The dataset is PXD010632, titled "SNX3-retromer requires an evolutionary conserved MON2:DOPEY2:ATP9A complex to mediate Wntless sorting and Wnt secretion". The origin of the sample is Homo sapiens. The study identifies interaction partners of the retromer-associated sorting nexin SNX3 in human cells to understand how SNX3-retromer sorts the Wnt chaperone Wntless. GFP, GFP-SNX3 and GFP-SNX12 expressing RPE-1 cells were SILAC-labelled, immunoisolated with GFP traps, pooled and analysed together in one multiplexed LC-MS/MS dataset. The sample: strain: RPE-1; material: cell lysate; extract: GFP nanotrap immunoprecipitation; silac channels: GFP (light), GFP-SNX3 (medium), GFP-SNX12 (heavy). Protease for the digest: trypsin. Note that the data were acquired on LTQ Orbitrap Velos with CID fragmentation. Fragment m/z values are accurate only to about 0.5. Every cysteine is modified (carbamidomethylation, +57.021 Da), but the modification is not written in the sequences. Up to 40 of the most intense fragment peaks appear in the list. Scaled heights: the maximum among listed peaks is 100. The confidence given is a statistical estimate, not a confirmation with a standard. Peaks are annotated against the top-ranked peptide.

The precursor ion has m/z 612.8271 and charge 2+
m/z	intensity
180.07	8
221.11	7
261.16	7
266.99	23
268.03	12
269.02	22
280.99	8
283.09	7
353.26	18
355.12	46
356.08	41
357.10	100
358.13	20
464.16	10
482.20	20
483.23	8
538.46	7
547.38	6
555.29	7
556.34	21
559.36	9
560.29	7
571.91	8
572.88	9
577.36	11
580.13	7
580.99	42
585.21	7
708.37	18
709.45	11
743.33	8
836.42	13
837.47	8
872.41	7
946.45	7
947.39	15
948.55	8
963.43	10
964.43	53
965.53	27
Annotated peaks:
mz,ion
353.26,y3
482.20,y4
708.37,y6
355.12,y6(2+)
836.42,y7
964.43,y8
556.34,y9(2+)
261.16,b2
743.33,b6
872.41,b7
464.16,y4-18
577.36,y5-18
946.45,y8-18
947.39,y8-17
547.38,y9-18(2+)
483.23,y4 13C
837.47,y7 13C
948.55,y8-17 13C
965.53,y8 13C
Best candidate: LM(ox)QQLLESDK(+4)
Assignment confidence: 99%
Modified residues: oxidation on M2 and a SILAC label on K10; Monoisotopic mass: 1223.6369 Da; Mass error: +2.2 ppm; Backbone bonds with an ion: 6 of 9; Taxon: Homo sapiens; Measured neutral mass: 1223.640 Da; Residues the ladder does not order: S8-K10